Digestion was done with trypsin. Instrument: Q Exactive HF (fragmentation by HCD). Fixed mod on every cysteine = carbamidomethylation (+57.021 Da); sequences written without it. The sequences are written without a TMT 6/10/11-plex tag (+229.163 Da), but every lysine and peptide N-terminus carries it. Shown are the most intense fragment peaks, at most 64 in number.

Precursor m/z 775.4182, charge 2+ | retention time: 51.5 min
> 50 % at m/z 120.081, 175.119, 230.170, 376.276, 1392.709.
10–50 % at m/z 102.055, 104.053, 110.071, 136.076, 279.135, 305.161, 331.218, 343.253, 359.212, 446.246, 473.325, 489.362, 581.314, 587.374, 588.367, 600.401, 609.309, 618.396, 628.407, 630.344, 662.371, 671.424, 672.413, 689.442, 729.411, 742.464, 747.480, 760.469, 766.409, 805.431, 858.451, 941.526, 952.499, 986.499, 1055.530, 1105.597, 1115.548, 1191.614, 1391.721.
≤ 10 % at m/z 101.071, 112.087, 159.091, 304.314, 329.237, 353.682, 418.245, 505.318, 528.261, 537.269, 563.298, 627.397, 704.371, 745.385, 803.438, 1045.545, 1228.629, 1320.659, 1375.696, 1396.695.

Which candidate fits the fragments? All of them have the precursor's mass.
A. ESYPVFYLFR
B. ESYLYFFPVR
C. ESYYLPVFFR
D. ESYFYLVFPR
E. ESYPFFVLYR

The answer is ESYPVFYLFR, option A. Per candidate, the matched b and y ions number 11 for A, 7 for B, 8 for C, 7 for D and 7 for E.

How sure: 0.99
Annotation:
* 102.055 = immonium E
* 112.087 = immonium R-NH3
* 120.081 = immonium F
* 136.076 = immonium Y
* 175.119 = y1
* 230.170 = intact tag
* 305.161 = y2-NH3
* 331.218 = a1
* 359.212 = b1
* 418.245 = a2
* 446.246 = b2
* 581.314 = a3
* 609.309 = b3
* 766.409 = precursor-H2O++
* 805.431 = b5
* 941.526 = y7
* 952.499 = b6
* 1115.548 = b7
* 1191.614 = y9
* 1228.629 = b8
* 1375.696 = b9